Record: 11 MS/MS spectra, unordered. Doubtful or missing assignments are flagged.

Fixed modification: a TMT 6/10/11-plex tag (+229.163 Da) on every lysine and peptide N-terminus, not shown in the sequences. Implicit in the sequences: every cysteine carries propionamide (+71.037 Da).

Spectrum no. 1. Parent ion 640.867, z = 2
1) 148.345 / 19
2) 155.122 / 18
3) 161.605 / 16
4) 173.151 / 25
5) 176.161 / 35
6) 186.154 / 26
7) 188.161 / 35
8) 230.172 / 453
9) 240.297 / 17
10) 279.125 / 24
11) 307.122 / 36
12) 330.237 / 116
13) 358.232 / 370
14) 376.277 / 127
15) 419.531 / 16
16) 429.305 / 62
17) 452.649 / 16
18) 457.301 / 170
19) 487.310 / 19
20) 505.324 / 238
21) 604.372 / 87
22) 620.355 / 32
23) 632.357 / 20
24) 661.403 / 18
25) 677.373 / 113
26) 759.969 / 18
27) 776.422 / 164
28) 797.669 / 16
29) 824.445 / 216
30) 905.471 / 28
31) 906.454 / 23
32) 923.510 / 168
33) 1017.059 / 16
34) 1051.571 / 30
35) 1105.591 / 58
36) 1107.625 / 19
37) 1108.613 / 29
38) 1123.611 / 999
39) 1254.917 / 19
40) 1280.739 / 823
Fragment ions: cleaved tag = 230.17, a1 = 330.24, b1 = 358.23, y1 = 376.28, a2 = 429.31, b2 = 457.30, y2-H2O = 487.31, y2 = 505.32, b3 = 604.37, y3 = 620.36, parent-NH3^2 = 632.36, y4 = 677.37, b5 = 776.42, y5 = 824.45, b6 = 905.47, y6 = 923.51, parent = 1280.74
Call: QVFGDEK [99%]

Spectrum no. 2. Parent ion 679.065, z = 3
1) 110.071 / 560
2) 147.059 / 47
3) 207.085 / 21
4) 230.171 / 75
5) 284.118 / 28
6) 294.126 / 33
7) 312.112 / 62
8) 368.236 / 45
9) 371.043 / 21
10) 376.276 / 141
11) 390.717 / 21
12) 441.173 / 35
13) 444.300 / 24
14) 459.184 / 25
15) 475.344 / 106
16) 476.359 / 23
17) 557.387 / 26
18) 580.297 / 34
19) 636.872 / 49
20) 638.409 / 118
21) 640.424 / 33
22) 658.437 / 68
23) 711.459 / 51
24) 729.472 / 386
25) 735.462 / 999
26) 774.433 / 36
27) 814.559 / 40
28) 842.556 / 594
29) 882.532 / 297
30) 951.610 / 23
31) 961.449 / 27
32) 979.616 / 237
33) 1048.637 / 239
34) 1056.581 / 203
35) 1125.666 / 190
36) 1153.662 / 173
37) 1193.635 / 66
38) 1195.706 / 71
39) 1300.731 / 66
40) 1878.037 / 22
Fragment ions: imm H = 110.07, cleaved tag = 230.17, int(HC-CO) = 284.12, int(HC) = 312.11, y4^2 = 368.24, y1 = 376.28, b2 = 444.30, int(HCF) = 459.18, y2 = 475.34, b3 = 557.39, y3 = 638.41, b4-H2O = 640.42, b4 = 658.44, b5-H2O = 711.46, b5 = 729.47, y4 = 735.46, a6 = 814.56, b6 = 842.56, y5 = 882.53, b7 = 979.62, y6 = 1056.58, a8 = 1125.67, b8 = 1153.66, y7 = 1193.64, b9 = 1300.73
Call: TILTAIHCFPYVK [99%]

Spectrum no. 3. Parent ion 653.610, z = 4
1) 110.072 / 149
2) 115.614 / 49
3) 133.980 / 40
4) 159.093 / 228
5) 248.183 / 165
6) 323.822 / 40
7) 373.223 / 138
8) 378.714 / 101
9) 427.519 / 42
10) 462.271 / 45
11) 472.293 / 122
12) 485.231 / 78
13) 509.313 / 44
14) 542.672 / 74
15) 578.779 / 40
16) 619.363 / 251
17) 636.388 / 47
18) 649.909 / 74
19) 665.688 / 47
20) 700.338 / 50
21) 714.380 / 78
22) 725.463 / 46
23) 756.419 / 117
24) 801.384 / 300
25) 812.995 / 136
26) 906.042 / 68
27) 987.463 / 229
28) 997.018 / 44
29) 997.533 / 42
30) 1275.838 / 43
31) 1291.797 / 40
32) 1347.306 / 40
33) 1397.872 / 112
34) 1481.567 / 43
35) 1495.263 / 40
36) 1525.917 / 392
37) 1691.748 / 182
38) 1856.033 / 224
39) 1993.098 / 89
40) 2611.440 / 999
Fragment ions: imm H = 110.07, imm W = 159.09, y3 = 373.22, y6^2 = 378.71, y4 = 472.29, y5 = 619.36, y6 = 756.42, b14 = 1856.03, b15 = 1993.10, parent = 2611.44
Call: LREDEGTWVQVSLLHFVPTR [60%]

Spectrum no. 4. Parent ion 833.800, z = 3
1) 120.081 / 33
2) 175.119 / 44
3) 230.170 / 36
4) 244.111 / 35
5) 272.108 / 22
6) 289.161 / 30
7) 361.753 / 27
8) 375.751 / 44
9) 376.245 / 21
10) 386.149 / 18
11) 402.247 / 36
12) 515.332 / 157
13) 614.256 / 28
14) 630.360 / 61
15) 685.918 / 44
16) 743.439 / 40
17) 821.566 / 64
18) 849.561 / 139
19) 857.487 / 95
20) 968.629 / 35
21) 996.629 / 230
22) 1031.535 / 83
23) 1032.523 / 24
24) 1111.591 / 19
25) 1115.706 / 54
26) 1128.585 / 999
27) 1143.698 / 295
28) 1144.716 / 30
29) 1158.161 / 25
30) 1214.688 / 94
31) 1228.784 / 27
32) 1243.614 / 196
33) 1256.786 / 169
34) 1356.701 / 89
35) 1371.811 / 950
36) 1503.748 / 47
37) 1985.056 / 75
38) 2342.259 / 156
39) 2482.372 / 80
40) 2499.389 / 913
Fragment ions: imm F = 120.08, y1 = 175.12, cleaved tag = 230.17, int(PC-CO) = 244.11, int(PC) = 272.11, y2 = 289.16, b2^2 = 375.75, int(PCN) = 386.15, y3 = 402.25, y4 = 515.33, y5 = 630.36, y6 = 743.44, a3 = 821.57, b3 = 849.56, y7 = 857.49, a4 = 968.63, b4 = 996.63, y8 = 1031.54, a5 = 1115.71, y9 = 1128.59, b5 = 1143.70, a6 = 1228.78, y10 = 1243.61, b6 = 1256.79, y11 = 1356.70, b7 = 1371.81, b12 = 1985.06, parent = 2499.39
Call: KYVFFLDPCNLDLINR [99%]

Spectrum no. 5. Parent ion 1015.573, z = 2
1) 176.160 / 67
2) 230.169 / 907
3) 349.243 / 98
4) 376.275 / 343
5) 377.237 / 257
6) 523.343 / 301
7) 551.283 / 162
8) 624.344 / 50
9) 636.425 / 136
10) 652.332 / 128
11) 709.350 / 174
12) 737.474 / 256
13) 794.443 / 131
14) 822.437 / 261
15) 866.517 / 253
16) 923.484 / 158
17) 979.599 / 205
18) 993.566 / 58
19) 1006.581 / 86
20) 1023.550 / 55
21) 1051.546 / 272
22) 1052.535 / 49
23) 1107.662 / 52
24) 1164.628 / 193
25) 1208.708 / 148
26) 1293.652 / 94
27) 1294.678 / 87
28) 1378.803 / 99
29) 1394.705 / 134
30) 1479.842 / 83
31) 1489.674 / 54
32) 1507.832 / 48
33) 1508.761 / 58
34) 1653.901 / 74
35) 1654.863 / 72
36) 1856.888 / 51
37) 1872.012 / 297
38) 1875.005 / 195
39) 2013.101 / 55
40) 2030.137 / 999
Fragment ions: cleaved tag = 230.17, a1 = 349.24, y1 = 376.28, b1 = 377.24, y2 = 523.34, b2 = 551.28, a3 = 624.34, y3 = 636.43, b3 = 652.33, b4 = 709.35, y4 = 737.47, a5 = 794.44, b5 = 822.44, y5 = 866.52, b6 = 923.48, y6 = 979.60, a7 = 1023.55, b7 = 1051.55, y7 = 1107.66, b8 = 1164.63, y8 = 1208.71, b9 = 1293.65, y10 = 1378.80, b10 = 1394.71, y11 = 1479.84, y12 = 1653.90, b12 = 1654.86, parent = 2030.14
Call: FCTGLTQIETLFK [99%]

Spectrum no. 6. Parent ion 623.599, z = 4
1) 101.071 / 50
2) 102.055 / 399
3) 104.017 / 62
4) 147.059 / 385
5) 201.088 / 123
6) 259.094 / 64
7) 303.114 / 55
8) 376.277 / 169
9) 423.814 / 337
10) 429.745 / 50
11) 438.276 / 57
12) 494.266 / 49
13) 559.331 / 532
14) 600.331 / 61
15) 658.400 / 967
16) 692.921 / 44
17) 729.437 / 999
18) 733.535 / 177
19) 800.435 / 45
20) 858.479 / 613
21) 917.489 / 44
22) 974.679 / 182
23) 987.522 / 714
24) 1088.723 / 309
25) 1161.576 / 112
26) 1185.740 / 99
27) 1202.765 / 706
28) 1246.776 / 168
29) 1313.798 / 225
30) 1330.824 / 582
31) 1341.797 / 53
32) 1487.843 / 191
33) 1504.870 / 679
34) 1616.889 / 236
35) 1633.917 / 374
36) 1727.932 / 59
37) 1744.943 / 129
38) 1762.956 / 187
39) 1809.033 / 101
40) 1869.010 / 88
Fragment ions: imm Q = 101.07, imm E = 102.06, int(AE) = 201.09, int(EE) = 259.09, int(CQ) = 303.11, y1 = 376.28, y3^2 = 423.81, b3 = 559.33, b4 = 658.40, b5 = 729.44, y2 = 733.54, b6 = 858.48, y4 = 974.68, b7 = 987.52, y5 = 1088.72, b8 = 1161.58, y6-NH3 = 1185.74, y6 = 1202.77, y7-NH3 = 1313.80, y7 = 1330.82, y8-NH3 = 1487.84, y8 = 1504.87, y9-NH3 = 1616.89, y9 = 1633.92, y10-H2O = 1744.94, y10 = 1762.96
Call: LTDVAEECQNNQLKK [99%]

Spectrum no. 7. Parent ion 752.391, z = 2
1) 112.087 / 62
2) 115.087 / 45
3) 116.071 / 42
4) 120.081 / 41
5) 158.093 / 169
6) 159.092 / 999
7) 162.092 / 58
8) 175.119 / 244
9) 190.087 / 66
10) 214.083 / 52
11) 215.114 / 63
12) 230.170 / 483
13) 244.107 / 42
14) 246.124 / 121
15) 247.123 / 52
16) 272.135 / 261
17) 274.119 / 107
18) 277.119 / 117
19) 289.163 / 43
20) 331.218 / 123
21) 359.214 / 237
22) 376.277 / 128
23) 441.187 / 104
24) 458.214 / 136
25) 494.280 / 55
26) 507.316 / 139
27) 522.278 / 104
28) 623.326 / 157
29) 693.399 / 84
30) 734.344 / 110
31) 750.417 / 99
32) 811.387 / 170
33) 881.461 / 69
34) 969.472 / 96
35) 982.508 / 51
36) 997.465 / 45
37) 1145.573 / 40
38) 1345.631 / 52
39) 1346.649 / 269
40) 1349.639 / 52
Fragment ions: imm W = 159.09, cleaved tag = 230.17, int(GW) = 244.11, a1 = 331.22, b1 = 359.21, y1 = 376.28, a2 = 494.28, y2 = 507.32, b2 = 522.28, b3 = 623.33, y3 = 693.40, y4 = 750.42, b5 = 811.39, y5 = 881.46, a6 = 969.47, y6 = 982.51, b6 = 997.47, y7 = 1145.57
Call: EYTMGWMK [99%]

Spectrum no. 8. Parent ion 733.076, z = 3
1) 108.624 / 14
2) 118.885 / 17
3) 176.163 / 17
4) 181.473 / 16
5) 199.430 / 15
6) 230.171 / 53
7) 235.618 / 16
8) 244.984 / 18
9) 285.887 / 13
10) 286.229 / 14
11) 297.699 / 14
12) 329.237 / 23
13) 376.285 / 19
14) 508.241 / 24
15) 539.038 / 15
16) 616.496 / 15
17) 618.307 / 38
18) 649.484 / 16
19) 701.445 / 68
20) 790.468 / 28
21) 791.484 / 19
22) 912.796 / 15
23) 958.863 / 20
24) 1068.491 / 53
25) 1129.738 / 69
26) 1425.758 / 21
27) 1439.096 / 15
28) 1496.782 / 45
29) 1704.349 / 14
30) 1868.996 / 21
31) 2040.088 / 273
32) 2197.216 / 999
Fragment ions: cleaved tag = 230.17, b1 = 329.24, b3 = 618.31, y4 = 701.45, y10^2 = 790.47, b7 = 1068.49, y6 = 1129.74, b8 = 1425.76, b9 = 1496.78, y12 = 1869.00, parent = 2197.22
Call: VCDATYDKAPVEK [90%]

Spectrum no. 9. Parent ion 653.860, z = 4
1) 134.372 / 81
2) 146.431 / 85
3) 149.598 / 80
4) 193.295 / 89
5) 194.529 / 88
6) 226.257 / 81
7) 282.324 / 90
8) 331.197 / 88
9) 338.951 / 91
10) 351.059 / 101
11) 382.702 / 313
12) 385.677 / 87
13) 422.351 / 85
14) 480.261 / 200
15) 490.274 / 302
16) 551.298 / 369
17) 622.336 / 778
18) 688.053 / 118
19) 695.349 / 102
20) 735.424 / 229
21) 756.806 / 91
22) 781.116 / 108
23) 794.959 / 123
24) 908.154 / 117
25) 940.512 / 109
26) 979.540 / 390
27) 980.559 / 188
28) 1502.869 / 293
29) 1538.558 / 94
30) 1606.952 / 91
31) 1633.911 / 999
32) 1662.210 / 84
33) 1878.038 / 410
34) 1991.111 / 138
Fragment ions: y4 = 480.26, y9^2 = 490.27, y5 = 551.30, y6 = 622.34, b14^3 = 688.05, y7 = 735.42, y9 = 979.54, b9 = 1502.87, b10 = 1633.91, b12 = 1878.04, b13 = 1991.11
Call: RVDKEESSLMPFLAAGFTR [90%]

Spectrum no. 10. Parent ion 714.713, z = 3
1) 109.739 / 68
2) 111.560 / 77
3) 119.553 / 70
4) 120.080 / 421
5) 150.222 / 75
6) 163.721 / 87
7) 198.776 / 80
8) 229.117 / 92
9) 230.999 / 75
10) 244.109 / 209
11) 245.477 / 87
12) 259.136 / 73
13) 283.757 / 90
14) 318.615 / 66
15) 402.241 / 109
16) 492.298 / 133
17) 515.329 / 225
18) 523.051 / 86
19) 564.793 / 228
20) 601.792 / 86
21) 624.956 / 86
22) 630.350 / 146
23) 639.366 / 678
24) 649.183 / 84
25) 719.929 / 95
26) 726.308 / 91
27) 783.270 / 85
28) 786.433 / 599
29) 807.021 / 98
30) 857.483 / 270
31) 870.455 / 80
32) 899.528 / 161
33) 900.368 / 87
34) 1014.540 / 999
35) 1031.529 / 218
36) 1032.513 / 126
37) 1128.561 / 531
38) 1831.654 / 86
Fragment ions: imm F = 120.08, int(LD) = 229.12, y3 = 402.24, b2 = 492.30, y4 = 515.33, y9^2 = 564.79, y5 = 630.35, b3 = 639.37, b4 = 786.43, y7 = 857.48, b5 = 899.53, b6 = 1014.54, y8 = 1031.53, y9 = 1128.56
Call: YVFFLDPCNLDLINR [99%]

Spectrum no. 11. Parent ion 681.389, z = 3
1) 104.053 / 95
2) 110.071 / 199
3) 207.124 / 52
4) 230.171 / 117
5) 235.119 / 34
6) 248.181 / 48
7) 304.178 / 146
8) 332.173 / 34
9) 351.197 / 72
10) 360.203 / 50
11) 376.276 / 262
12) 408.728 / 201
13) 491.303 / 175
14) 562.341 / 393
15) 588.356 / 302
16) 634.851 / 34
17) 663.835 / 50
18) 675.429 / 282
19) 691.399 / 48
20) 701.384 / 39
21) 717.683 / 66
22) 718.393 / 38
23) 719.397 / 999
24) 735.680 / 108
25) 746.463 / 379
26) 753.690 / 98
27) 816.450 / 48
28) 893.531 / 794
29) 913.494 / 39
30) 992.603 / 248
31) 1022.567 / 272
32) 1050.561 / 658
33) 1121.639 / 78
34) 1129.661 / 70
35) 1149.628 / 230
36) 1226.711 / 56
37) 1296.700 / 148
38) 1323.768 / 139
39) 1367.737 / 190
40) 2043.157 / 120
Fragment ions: imm M = 104.05, imm H = 110.07, int(PH-CO) = 207.12, cleaved tag = 230.17, int(PH) = 235.12, int(PPH) = 332.17, y1 = 376.28, y2 = 491.30, y3 = 562.34, b4 = 588.36, y4 = 675.43, a5 = 691.40, b5-H2O = 701.38, b5 = 719.40, y5 = 746.46, b6 = 816.45, y6 = 893.53, b7 = 913.49, y7 = 992.60, a8 = 1022.57, b8 = 1050.56, a9 = 1121.64, y8 = 1129.66, b9 = 1149.63, y9 = 1226.71, b10 = 1296.70, y10 = 1323.77, b11 = 1367.74
Call: SLGTMPPHVFAIADK [99%]

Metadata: Material from Mus musculus was analysed. The peptides come from proteins digested with trypsin. The experiment used LTQ Orbitrap Velos as its mass spectrometer. Charge deconvolution was applied to those fragments whose charge was readable.